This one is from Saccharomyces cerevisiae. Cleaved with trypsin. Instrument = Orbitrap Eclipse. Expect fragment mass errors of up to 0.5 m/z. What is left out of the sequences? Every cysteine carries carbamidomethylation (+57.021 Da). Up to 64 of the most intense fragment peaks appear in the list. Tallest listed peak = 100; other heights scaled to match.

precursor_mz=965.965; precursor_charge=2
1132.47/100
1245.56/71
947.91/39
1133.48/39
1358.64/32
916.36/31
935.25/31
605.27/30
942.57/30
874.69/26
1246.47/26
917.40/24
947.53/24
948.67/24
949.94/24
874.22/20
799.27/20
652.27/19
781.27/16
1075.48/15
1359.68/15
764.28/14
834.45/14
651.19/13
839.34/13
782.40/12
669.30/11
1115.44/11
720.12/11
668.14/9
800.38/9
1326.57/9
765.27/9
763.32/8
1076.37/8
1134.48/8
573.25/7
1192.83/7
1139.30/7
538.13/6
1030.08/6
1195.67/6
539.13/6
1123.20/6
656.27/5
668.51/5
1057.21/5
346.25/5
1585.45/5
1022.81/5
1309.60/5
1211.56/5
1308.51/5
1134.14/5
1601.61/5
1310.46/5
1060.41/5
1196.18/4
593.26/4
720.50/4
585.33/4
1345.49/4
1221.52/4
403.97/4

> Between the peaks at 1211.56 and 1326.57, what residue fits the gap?
The gap amounts to 115.01; the matching residue is aspartate (D) at residue mass 115.03.

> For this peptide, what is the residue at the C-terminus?
Lysine (K)

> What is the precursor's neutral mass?
1929.915 Da, calculated as (m/z − 1.00728) × 2.

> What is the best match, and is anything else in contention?
#1 TNNGWILGLGANDGSDAQK - secure

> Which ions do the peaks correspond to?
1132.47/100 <y12>
1245.56/71 <y13>
947.91/39 <?>
1133.48/39 <y12 isotope>
1358.64/32 <y14>
916.36/31 <?>
935.25/31 <?>
605.27/30 <y6>
942.57/30 <?>
874.69/26 <?>
1246.47/26 <y13 isotope>
917.40/24 <?>
947.53/24 <?>
948.67/24 <?>
949.94/24 <?>
874.22/20 <?>
799.27/20 <b7>
652.27/19 <?>
781.27/16 <b7-H2O>
1075.48/15 <y11>
1359.68/15 <y14 isotope>
764.28/14 <?>
834.45/14 <y8>
651.19/13 <?>
839.34/13 <b8-NH3>
782.40/12 <?>
669.30/11 <b6-NH3>
1115.44/11 <y12-NH3>
720.12/11 <y7>
668.14/9 <b6-H2O>
800.38/9 <b7 isotope>
1326.57/9 <b13>
765.27/9 <?>
763.32/8 <?>
1076.37/8 <y11 isotope>
1134.48/8 <?>
573.25/7 <b5>
1192.83/7 <?>
1139.30/7 <?>
538.13/6 <y11++>
1030.08/6 <?>
1195.67/6 <?>
539.13/6 <?>
1123.20/6 <?>
656.27/5 <?>
668.51/5 <?>
1057.21/5 <?>
346.25/5 <y3>
1585.45/5 <?>
1022.81/5 <?>
1309.60/5 <b13-NH3>
1211.56/5 <b12>
1308.51/5 <b13-H2O>
1134.14/5 <?>
1601.61/5 <y16>
1310.46/5 <b13-NH3 isotope>
1060.41/5 <?>
1196.18/4 <?>
593.26/4 <?>
720.50/4 <?>
585.33/4 <?>
1345.49/4 <?>
1221.52/4 <?>
403.97/4 <?>